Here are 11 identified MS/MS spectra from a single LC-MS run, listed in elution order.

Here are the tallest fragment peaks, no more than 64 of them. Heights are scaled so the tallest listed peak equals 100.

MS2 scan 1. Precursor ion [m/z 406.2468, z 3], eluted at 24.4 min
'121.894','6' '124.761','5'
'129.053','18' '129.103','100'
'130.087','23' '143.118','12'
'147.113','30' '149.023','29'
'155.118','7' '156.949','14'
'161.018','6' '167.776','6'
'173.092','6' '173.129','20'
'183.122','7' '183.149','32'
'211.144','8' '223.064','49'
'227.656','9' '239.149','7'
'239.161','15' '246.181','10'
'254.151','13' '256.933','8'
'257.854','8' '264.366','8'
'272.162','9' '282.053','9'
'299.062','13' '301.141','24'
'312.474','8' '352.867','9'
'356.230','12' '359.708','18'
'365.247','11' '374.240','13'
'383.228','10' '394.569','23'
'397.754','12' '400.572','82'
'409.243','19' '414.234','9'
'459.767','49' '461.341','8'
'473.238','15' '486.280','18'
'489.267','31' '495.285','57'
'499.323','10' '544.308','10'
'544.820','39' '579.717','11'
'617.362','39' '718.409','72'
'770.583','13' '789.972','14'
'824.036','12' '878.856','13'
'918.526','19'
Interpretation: KVATVTKDQVK
Assignment confidence: 99%
Precursor mass error: -0.1 ppm | Matched intensity: 60% | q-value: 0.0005
Matched peaks:
y1	147.113
y2	246.181
y3	374.240
y4	489.267
y5	617.362
y6	718.409
y6++	359.708
y7++	409.243
y8	918.526
y8++	459.767
y9++	495.285
y10++	544.820
b5	499.323
b9++	486.280
y1-H2O	129.103
y1-NH3	130.087
y3-H2O	356.230
b2-NH3	211.144
b4-NH3	383.228
p-NH3+++	400.572
internal AT	173.092
internal VAT-H2O	254.151
internal VAT	272.162
internal TKDQ	473.238

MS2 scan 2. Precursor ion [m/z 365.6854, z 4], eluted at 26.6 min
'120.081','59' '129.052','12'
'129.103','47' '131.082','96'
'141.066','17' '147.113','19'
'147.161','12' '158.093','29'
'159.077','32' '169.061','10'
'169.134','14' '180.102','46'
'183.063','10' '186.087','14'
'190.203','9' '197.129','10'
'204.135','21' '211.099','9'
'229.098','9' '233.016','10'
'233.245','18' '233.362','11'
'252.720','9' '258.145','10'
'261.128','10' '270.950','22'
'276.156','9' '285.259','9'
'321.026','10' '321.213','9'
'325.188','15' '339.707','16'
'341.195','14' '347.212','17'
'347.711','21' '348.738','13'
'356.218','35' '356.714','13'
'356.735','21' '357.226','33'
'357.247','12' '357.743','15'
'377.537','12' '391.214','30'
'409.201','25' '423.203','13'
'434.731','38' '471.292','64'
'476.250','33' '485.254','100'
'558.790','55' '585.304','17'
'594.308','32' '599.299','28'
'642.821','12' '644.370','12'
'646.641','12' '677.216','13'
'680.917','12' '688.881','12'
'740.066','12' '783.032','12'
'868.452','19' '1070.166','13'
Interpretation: SANAFTSHRFHGK
Assignment confidence: 99%
Precursor mass error: +0.6 ppm | Matched intensity: 50% | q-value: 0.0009 | Protein match: Large ribosomal subunit protein bL35 (rpmI, Q88WU7)
Matched peaks:
y1	147.113
y2	204.135
y3	341.195
y5	644.370
y6++	391.214
y7	868.452
y7++	434.731
y8++	485.254
y9++	558.790
y10++	594.308
b2	159.077
y1-H2O	129.103
y8-H2O++	476.250
y10-H2O++	585.304
y11-NH3++	642.821
b2-H2O	141.066
a2	131.082
internal AN-CO	158.093
internal AN	186.087
F immonium	120.081

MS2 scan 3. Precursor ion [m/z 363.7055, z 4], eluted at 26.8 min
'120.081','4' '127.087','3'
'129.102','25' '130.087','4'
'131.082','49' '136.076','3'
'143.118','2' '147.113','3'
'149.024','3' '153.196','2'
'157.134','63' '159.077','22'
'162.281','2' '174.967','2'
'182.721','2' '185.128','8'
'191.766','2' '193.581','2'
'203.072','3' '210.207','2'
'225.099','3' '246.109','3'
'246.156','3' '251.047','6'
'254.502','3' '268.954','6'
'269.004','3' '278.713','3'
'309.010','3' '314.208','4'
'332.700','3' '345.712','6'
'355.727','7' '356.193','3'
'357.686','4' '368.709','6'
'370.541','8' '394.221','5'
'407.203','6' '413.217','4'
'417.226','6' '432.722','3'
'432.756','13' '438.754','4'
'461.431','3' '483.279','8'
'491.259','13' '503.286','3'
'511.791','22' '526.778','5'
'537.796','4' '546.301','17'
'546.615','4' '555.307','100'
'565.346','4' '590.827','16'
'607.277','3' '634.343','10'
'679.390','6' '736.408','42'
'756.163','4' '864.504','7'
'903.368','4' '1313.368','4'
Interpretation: AISASGTKGNYRVK
Assignment confidence: 99%
Precursor mass error: +2.5 ppm | Matched intensity: 74% | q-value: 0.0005
Matched peaks:
y1	147.113
y4	565.346
y5	679.390
y6	736.408
y6++	368.709
y7	864.504
y7++	432.756
y8++	483.279
y9++	511.791
y10++	555.307
y10+++	370.541
y11++	590.827
y11+++	394.221
y12++	634.343
b2	185.128
y1-H2O	129.102
y1-NH3	130.087
y10-H2O++	546.301
a2	157.134
internal SA-CO	131.082
internal SA	159.077
internal SAS	246.109
Y immonium	136.076

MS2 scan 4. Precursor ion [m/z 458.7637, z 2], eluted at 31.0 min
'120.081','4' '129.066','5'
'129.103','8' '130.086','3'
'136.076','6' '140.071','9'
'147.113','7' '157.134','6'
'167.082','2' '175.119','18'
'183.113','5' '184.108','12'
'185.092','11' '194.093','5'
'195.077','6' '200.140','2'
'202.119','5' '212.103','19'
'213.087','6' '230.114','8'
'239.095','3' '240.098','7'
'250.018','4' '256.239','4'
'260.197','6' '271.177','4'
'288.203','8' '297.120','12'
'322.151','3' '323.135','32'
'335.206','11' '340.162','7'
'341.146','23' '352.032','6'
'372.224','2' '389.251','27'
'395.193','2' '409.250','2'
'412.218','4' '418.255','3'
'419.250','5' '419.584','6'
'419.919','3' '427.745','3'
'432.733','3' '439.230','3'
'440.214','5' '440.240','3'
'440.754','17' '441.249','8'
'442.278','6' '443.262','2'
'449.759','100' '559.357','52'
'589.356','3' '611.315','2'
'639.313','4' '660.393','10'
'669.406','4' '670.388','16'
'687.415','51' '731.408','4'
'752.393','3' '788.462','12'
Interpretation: QTQVATIR
Assignment confidence: 99%
Precursor mass error: -1.0 ppm | Matched intensity: 61% | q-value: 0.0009 | Protein match: Foldase protein PrsA 2 (prsA2, Q88T16)
Matched peaks:
y1	175.119
y2	288.203
y3	389.251
y5	559.357
y6	687.415
y7	788.462
b2	230.114
y2-NH3	271.177
y3-NH3	372.224
y4-H2O	442.278
y4-NH3	443.262
y6-H2O	669.406
y6-NH3	670.388
y6-H2O++	335.206
b2-H2O	212.103
b2-NH3	213.087
b3-H2O	340.162
b3-NH3	341.146
b4-H2O	439.230
b4-NH3	440.214
b6-H2O	611.315
a2	202.119
p-H2O++	449.759

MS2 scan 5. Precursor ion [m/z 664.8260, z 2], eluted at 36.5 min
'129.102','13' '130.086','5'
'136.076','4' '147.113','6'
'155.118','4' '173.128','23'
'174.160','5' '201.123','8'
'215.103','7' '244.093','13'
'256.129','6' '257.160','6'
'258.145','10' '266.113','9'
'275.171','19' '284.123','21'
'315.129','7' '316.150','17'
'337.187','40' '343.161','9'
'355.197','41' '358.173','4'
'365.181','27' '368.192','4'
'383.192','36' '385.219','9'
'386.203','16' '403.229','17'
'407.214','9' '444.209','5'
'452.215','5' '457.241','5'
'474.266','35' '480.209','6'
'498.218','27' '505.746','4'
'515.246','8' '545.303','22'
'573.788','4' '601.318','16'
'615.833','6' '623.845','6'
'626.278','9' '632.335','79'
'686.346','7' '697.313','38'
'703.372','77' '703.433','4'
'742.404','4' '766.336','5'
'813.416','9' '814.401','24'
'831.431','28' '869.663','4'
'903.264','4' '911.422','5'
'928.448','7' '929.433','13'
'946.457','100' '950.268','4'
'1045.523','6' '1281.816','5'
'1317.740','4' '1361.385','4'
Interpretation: (pyro)-QATVDQASAAQQK
Assignment confidence: 99%
Precursor mass error: +0.5 ppm | Matched intensity: 86% | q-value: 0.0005
Matched peaks:
y1	147.113
y2	275.171
y3	403.229
y4	474.266
y5	545.303
y6	632.335
y7	703.372
y8	831.431
y9	946.457
y10	1045.523
y11++	573.788
b3	284.123
b4	383.192
b5	498.218
b6	626.278
b7	697.313
y1-H2O	129.102
y1-NH3	130.086
y2-H2O	257.160
y2-NH3	258.145
y3-H2O	385.219
y3-NH3	386.203
y4-NH3	457.241
y7-NH3	686.346
y8-H2O	813.416
y8-NH3	814.401
y8-H2O++	407.214
y9-H2O	928.448
y9-NH3	929.433
b3-H2O	266.113
b4-H2O	365.181
b5-H2O	480.209
b8-H2O	766.336
a3	256.129
a4	355.197
internal TV-CO	173.128
internal TV	201.123
internal VD	215.103
internal DQ	244.093
internal DQA	315.129
internal TVD	316.150
internal VDQ	343.161
internal QASA	358.173
internal TVDQ	444.209

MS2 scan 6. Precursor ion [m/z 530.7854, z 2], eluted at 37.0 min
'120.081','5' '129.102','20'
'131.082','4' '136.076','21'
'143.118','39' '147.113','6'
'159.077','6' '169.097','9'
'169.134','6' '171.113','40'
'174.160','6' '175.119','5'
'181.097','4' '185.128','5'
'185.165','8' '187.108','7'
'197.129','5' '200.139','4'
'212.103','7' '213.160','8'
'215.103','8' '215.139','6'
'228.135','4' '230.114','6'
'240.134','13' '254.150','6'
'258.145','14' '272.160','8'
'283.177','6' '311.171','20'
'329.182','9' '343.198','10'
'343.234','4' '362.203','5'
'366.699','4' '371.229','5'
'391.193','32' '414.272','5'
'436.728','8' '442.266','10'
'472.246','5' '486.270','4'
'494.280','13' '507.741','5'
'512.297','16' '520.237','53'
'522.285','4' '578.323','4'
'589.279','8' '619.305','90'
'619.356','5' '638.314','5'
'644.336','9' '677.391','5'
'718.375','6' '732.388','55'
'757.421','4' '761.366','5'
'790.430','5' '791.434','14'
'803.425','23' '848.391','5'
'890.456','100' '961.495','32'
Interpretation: VASALVETRD
Assignment confidence: 99%
Precursor mass error: +0.2 ppm | Matched intensity: 72% | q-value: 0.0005
Matched peaks:
y3	391.193
y4	520.237
y5	619.305
y6	732.388
y6++	366.699
y7	803.425
y8	890.456
y9	961.495
b2	171.113
b3	258.145
b4	329.182
b5	442.266
y8-H2O++	436.728
y9-H2O++	472.246
b3-H2O	240.134
b4-H2O	311.171
a2	143.118
a5	414.272
internal AS-CO	131.082
internal AS	159.077
internal AL	185.128
internal LV-CO	185.165
internal ASA-H2O	212.103
internal LV	213.160
internal ASA	230.114
internal SAL-H2O	254.150
internal SAL	272.160
internal ASAL	343.198
internal SALV	371.229
internal VETR	486.270

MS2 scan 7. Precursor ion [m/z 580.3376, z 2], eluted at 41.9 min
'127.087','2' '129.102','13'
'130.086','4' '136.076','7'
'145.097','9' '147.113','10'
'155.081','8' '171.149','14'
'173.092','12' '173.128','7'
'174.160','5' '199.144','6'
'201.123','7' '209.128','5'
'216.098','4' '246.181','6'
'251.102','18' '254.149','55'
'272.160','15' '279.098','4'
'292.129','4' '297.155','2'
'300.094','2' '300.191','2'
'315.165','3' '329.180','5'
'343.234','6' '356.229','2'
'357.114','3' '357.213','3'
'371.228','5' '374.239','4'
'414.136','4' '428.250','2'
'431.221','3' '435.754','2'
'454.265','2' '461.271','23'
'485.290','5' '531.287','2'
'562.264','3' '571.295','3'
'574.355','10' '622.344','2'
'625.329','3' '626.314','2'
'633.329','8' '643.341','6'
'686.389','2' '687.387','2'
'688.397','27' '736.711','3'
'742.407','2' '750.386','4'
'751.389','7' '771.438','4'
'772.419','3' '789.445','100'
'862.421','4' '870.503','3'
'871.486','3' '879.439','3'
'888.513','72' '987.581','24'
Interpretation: ATVVTNLSQVK
Assignment confidence: 99%
Precursor mass error: -0.2 ppm | Matched intensity: 81% | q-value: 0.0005
Matched peaks:
y1	147.113
y2	246.181
y3	374.239
y4	461.271
y5	574.355
y6	688.397
y7	789.445
y8	888.513
y9	987.581
b2	173.092
b3	272.160
b4	371.228
y1-H2O	129.102
y1-NH3	130.086
y3-H2O	356.229
y3-NH3	357.213
y7-H2O	771.438
y7-NH3	772.419
y8-H2O	870.503
y8-NH3	871.486
y8-H2O++	435.754
y9-H2O++	485.290
b2-H2O	155.081
b3-H2O	254.149
b5-H2O	454.265
a2	145.097
a4	343.234
internal VV-CO	171.149
internal TV-CO	173.128
internal VV	199.144
internal TV	201.123
internal TN	216.098
internal VTN-H2O	297.155
internal TVV	300.191
internal VTN	315.165
internal TNL	329.180
internal VTNL	428.250

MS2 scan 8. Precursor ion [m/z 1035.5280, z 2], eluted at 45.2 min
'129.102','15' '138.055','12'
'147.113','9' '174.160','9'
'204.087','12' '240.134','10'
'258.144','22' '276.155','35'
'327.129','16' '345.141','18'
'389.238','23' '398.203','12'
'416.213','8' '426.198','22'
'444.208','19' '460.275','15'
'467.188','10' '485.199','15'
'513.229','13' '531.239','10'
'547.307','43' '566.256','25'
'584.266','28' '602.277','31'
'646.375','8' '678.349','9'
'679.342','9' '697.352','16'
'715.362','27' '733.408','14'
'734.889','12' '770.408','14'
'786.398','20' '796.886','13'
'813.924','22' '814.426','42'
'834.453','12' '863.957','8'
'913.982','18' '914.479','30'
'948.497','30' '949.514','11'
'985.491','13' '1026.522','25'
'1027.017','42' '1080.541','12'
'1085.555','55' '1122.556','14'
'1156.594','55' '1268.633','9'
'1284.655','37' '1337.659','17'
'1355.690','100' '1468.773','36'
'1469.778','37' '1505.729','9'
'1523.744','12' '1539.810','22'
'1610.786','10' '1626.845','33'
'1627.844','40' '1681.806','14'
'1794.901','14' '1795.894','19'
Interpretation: AGDTVSAIAQAHNTSVSAIEK
Assignment confidence: 99%
Precursor mass error: +1.2 ppm | Matched intensity: 88% | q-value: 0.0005
Matched peaks:
y1	147.113
y2	276.155
y3	389.238
y4	460.275
y5	547.307
y6	646.375
y7	733.408
y8	834.453
y9	948.497
y10	1085.555
y11	1156.594
y12	1284.655
y13	1355.690
y13++	678.349
y14	1468.773
y14++	734.889
y15	1539.810
y15++	770.408
y16	1626.845
y16++	813.924
y18++	913.982
b4	345.141
b5	444.208
b6	531.239
b7	602.277
b8	715.362
b9	786.398
b11	985.491
b12	1122.556
b16	1523.744
b17	1610.786
b18	1681.806
b19	1794.901
y1-H2O	129.102
y2-H2O	258.144
b4-H2O	327.129
b5-H2O	426.198
b6-H2O	513.229
b7-H2O	584.266
b8-H2O	697.352
b16-H2O	1505.729
b17-H2O++	796.886
a5	416.213
p-H2O++	1026.522
p-NH3++	1027.017
y16++ M+1	814.426
y18++ M+1	914.479
y14 M+1	1469.778
y16 M+1	1627.844
b19 M+1	1795.894

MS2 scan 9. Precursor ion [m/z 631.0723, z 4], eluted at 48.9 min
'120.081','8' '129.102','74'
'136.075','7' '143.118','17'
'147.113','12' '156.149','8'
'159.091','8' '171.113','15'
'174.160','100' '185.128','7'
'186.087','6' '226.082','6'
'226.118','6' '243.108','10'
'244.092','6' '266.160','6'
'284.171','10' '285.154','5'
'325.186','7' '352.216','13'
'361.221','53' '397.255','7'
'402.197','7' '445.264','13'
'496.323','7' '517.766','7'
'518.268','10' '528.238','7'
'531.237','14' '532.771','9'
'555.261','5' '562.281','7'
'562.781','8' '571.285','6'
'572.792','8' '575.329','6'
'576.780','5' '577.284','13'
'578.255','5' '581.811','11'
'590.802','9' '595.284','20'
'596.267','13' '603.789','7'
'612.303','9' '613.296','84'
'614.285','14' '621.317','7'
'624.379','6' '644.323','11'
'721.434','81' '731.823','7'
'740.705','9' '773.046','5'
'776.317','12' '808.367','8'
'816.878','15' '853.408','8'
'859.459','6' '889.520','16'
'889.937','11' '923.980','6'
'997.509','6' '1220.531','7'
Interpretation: VANQDFENAIEKGTDPAPQVIHK
Assignment confidence: 99%
Precursor mass error: -0.3 ppm | Matched intensity: 45% | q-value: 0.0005 | Protein match: Metal ABC transporter solute-binding protein (JH395_02760, A0A0G9GSW8)
Matched peaks:
y1	147.113
y2	284.171
y3	397.255
y4	496.323
y5	624.379
y6	721.434
y6++	361.221
y8	889.520
y8++	445.264
y11++	581.811
y16++	859.459
y17++	923.980
y18++	997.509
b2	171.113
b3	285.154
b5	528.238
b15++	816.878
y1-H2O	129.102
y2-H2O	266.160
b15-NH3++	808.367
a2	143.118
internal PQV	325.186
internal KGTD	402.197
internal PQVIH	575.329
F immonium	120.081

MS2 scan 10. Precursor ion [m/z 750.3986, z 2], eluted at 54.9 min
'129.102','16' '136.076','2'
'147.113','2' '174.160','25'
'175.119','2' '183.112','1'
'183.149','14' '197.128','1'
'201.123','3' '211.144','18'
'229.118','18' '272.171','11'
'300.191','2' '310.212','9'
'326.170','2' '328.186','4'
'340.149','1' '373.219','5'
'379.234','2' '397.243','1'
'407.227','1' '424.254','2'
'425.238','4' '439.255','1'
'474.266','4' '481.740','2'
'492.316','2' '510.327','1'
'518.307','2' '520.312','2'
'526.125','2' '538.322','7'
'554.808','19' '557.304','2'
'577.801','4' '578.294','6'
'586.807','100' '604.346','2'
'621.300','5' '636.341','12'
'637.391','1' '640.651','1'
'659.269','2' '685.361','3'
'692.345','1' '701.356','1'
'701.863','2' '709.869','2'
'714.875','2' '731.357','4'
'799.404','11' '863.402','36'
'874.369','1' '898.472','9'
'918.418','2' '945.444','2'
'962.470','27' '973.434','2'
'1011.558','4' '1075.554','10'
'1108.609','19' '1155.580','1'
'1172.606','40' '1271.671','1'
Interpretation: LDVPLVNQM(ox)TTPR
Assignment confidence: 99%
Precursor mass error: +0.9 ppm | Matched intensity: 84% | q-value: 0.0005
Matched peaks:
y1	175.119
y2	272.171
y3	373.219
y4	474.266
y5	621.300
y7	863.402
y8	962.470
y8++	481.740
y9	1075.554
y10	1172.606
y10++	586.807
y11	1271.671
y11++	636.341
b2	229.118
b3	328.186
b4	425.238
b5	538.322
b6	637.391
y5-CH4SO	557.304
y6-CH4SO	685.361
y7-CH4SO	799.404
y8-CH4SO	898.472
y8-NH3	945.444
y9-CH4SO	1011.558
y10-CH4SO	1108.609
y10-NH3	1155.580
y10-CH4SO++	554.808
y10-H2O++	577.801
y10-NH3++	578.294
y11-CH4SO++	604.346
b4-H2O	407.227
b5-H2O	520.312
a2	201.123
a3	300.191
a4	397.243
a5	510.327
internal PL-CO	183.149
internal VP	197.128
internal PL	211.144
internal VPL	310.212
internal PLVN	424.254

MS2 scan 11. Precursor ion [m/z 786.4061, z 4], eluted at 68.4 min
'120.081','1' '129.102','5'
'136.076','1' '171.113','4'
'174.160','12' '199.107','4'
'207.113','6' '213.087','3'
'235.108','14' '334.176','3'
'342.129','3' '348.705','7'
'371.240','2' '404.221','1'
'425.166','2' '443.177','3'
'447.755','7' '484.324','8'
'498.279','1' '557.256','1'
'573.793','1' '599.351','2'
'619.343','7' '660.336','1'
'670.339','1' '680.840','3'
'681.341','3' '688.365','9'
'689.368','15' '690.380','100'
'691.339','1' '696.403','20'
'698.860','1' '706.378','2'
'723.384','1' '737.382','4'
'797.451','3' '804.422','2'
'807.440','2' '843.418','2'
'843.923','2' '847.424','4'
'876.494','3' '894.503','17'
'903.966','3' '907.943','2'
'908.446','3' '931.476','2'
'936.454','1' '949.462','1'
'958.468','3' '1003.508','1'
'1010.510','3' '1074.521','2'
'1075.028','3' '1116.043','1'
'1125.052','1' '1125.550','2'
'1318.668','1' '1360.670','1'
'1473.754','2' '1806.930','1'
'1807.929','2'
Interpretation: SFVPDDTKLPEHLVDIPDETPTPDLPVR
Assignment confidence: 90%
Precursor mass error: +2.6 ppm | Matched intensity: 38% | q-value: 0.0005
Matched peaks:
y3	371.240
y4	484.324
y5	599.351
y6	696.403
y6++	348.705
y7	797.451
y8	894.503
y8++	447.755
y9++	498.279
b2	235.108
b3	334.176
b9	1003.508
b15++	847.424
b16	1806.930
b16++	903.966
b19++	1074.521
b20++	1125.052
y8-H2O	876.494
y12-H2O	1318.668
b20-H2O++	1116.043
a2	207.113
internal PDE	342.129
internal PDET	443.177
internal PDDTK	557.256
internal PDDTKL	670.339
internal PEHLVD	691.339
F immonium	120.081
b19++ M+1	1075.028
b20++ M+1	1125.550
b16 M+1	1807.929

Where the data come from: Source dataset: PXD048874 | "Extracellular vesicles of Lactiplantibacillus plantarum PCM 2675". Conditions of this sample: organism: Lactiplantibacillus plantarum; strain: PCM 2675; material: extracellular vesicles; medium: MRS agar. The peptides come from proteins digested with trypsin. Acquisition was done on Q Exactive HF.